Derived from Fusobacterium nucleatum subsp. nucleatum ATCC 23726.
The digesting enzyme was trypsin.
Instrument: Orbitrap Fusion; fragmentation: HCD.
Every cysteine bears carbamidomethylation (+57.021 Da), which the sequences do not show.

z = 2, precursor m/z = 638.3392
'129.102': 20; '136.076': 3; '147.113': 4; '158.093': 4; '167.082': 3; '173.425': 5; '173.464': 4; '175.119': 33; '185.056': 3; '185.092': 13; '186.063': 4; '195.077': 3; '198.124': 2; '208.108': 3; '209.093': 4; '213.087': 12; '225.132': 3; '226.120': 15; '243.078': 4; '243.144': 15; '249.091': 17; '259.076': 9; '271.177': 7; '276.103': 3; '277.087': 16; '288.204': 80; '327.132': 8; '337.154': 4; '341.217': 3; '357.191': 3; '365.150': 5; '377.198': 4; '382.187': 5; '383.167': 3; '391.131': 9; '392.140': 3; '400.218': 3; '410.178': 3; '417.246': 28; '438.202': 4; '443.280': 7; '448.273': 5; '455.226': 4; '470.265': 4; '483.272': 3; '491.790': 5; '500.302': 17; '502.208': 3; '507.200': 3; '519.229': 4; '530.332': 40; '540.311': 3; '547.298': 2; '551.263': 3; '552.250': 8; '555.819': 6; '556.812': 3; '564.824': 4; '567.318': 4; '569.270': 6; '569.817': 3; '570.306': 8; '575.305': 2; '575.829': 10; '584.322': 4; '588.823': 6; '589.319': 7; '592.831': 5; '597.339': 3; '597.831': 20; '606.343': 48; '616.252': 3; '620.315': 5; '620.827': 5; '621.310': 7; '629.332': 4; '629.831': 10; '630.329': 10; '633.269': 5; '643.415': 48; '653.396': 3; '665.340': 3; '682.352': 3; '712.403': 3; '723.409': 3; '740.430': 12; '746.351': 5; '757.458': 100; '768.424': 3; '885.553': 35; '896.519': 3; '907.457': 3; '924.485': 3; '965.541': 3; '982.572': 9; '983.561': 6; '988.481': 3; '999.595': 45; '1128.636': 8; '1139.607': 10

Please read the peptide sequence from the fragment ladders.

Precursor m/z 638.3392, charge 2+, neutral mass 1274.664 Da.

Here is the y series, read from the C-terminus and starting from water plus a proton (19.018):
y1 175.119: +156.101 = R
y2 288.204: +113.085 = L/I
y3 417.246: +129.042 = E
y4 530.332: +113.086 = L/I
y5 643.415: +113.083 = L/I
y6 757.458: +114.043 = N
y7 885.553: +128.095 = K
y8 999.595: +114.042 = N
y9 1128.636: +129.041 = E
Gap from the last y ion to MH+: 147.04 = M(+15.99)

b series, reading in from the N-terminus, initial value a proton (1.007):
b2 277.087: +276.080 = perhaps E + M(+15.99) (order unknown)
b3 391.131: +114.044 = N
b4 519.229: +128.098 = K
b5 633.269: +114.040 = N
b6 746.351: +113.082 = L/I
b8 988.481: +242.130 = perhaps E + L/I, or K + N (order unknown)
Interval from the last b ion to the full peptide (MH+ less H2O): 269.18 = perhaps L/I + R (order unknown)

The matched sequence, M(+15.99)ENKNLLEIR, has a theoretical mass of 1274.665 Da. The steps do not tell L from I, so the letters chosen there are not shown by the ladders.

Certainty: near certain
Peak annotations:
158.093  y1-NH3
175.119  y1
213.087  b2-CH4SO
243.144  internal NK
249.091  a2
259.076  b2-H2O
271.177  y2-NH3
277.087  b2
288.204  y2
327.132  b3-CH4SO
341.217  internal NLL
357.191  internal NKN
391.131  b3
400.218  y3-NH3
417.246  y3
443.280  y7++
455.226  b4-CH4SO
470.265  internal NLLE
491.790  y8-NH3++
500.302  y8++
519.229  b4
530.332  y4
555.819  y9-H2O++
564.824  y9++
569.270  b5-CH4SO
606.343  precursor-CH4SO++
629.332  precursor-H2O++
629.831  precursor-NH3++
630.329  precursor-NH3++ 13C
633.269  b5
643.415  y5
682.352  b6-CH4SO
740.430  y6-NH3
746.351  b6
757.458  y6
885.553  y7
924.485  b8-CH4SO
982.572  y8-NH3
988.481  b8
999.595  y8
1128.636  y9